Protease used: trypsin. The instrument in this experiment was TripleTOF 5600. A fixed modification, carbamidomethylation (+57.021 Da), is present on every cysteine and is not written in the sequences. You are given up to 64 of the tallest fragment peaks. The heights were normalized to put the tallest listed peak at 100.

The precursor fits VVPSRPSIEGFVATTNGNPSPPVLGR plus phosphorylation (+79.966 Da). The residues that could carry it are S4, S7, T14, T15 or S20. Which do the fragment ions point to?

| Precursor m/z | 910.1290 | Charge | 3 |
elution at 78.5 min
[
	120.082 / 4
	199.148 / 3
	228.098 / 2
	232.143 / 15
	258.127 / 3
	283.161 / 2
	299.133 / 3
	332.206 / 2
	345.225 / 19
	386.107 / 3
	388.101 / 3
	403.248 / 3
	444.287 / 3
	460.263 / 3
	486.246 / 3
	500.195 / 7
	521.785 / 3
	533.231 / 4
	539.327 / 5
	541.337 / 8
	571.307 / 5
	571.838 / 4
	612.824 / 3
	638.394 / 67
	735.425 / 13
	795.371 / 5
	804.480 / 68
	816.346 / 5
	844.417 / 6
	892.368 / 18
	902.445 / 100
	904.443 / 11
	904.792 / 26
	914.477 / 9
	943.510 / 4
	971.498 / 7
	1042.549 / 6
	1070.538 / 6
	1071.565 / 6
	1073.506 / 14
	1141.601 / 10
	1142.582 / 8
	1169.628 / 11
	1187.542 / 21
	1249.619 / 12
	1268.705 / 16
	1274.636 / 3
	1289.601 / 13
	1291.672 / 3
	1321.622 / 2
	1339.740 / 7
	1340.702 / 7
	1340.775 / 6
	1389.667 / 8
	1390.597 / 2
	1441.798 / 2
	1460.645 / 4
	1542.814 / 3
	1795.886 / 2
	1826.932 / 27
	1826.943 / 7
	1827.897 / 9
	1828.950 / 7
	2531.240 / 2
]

S20, not T15, is consistent with y8 at 902.445, y10 at 1073.506 and y11 at 1187.542. The observation of y8 at 902.445, y10 at 1073.506 and y11 at 1187.542 is consistent with S20 and inconsistent with T14. Ion(s) y8 at 902.445, y11 at 1187.542 and b12 at 1268.705: match for S20, no match for S7. site: S20 | peptide: VVPSRPSIEGFVATTNGNPS[+79.9663]PPVLGR.

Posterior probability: 99%
Identified fragments:
232.143 → y2
345.225 → y3
444.287 → y4
541.337 → y5
638.394 → y6
902.445 → y8
1073.506 → y10
1187.542 → y11
1389.667 → y13
199.148 → b2
539.327 → b5
1169.628 → b11
1268.705 → b12
1339.740 → b13
1826.943 → b18
804.480 → y8-H3PO4
1291.672 → y13-H3PO4
904.443 → prec-NH3³⁺
120.082 → imm F